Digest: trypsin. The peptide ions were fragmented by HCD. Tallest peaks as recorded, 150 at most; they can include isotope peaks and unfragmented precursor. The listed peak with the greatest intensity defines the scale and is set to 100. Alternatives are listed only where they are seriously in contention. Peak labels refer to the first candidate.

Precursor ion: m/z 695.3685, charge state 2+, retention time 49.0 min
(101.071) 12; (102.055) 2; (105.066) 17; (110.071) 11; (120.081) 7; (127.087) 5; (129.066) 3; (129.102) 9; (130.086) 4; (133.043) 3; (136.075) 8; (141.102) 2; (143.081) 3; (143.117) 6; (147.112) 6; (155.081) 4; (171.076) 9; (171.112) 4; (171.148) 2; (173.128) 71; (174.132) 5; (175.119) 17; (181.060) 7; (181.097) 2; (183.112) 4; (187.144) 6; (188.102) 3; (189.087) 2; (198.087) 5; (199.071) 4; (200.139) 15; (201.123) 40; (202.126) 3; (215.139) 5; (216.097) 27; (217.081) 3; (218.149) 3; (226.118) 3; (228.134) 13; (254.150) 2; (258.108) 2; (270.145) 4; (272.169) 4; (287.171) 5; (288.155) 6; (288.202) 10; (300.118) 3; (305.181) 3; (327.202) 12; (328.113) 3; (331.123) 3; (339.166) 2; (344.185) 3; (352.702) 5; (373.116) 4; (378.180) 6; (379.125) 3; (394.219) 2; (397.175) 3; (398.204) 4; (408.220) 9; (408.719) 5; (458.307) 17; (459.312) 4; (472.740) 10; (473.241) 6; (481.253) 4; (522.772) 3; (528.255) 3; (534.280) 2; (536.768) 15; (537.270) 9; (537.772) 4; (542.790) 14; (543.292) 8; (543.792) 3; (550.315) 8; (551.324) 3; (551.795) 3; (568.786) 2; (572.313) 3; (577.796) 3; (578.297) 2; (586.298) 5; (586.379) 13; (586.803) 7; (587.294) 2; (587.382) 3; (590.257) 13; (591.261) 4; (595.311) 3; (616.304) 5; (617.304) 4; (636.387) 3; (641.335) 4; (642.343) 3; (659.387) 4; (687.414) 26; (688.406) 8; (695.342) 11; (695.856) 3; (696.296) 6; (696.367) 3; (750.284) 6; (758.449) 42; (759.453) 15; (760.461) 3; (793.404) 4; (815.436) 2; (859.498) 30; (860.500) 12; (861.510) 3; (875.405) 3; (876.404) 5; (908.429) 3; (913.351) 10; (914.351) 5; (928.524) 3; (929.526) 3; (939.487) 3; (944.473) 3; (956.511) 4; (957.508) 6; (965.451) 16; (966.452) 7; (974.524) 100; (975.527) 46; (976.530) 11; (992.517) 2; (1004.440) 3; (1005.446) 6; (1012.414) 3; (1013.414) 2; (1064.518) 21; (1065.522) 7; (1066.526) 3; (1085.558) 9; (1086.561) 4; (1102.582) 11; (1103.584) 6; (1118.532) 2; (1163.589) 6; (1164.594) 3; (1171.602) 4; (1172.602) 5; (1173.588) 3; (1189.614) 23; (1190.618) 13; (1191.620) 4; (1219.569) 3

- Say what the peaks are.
  101.071 (Q immonium), 143.117 (GL-CO internal), 171.112 (GL internal), 173.128 (a2), 174.132 (a2 M+1), 175.119 (y1), 183.112 (b2-H2O), 188.102 (SQ-CO internal), 189.087 (N[Deamidated]T-CO internal), 198.087 (SQ-H2O internal), 199.071 (N[Deamidated]T-H2O internal), 201.123 (b2), 202.126 (b2 M+1), 216.097 (SQ internal), 217.081 (N[Deamidated]T internal), 270.145 (b3-H2O), 288.155 (b3), 288.202 (y2), 331.123 (SQN[Deamidated] internal), 398.204 (b4-H2O), 458.307 (y4), 459.312 (y4 M+1), 542.790 (y10-H2O++), 543.292 (y10-H2O++ M+1), 543.792 (y10-H2O++ M+2), 551.795 (y10++), 586.803 (y11-NH3++), 595.311 (y11++), 687.414 (y6), 758.449 (y7), 759.453 (y7 M+1), 760.461 (y7 M+2), 859.498 (y8), 860.500 (y8 M+1), 861.510 (y8 M+2), 956.511 (y9-H2O), 974.524 (y9), 975.527 (y9 M+1), 976.530 (y9 M+2), 1085.558 (y10-NH3), 1086.561 (y10-NH3 M+1), 1102.582 (y10), 1103.584 (y10 M+1), 1171.602 (y11-H2O), 1172.602 (y11-H2O M+1), 1189.614 (y11), 1190.618 (y11 M+1), 1191.620 (y11 M+2)

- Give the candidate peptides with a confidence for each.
  SLSQN[Deamidated]TATQGLLR (99%)

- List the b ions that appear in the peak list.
  b2 and b3.

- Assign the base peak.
  The identity of the m/z 974.524 peak is y9: the last 9 residues (NTATQGLLR), charge 1+.

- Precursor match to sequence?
  Against the calculated m/z of 695.3703, the error is -2.5 ppm.

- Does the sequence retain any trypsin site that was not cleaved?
  Missed cleavages: none.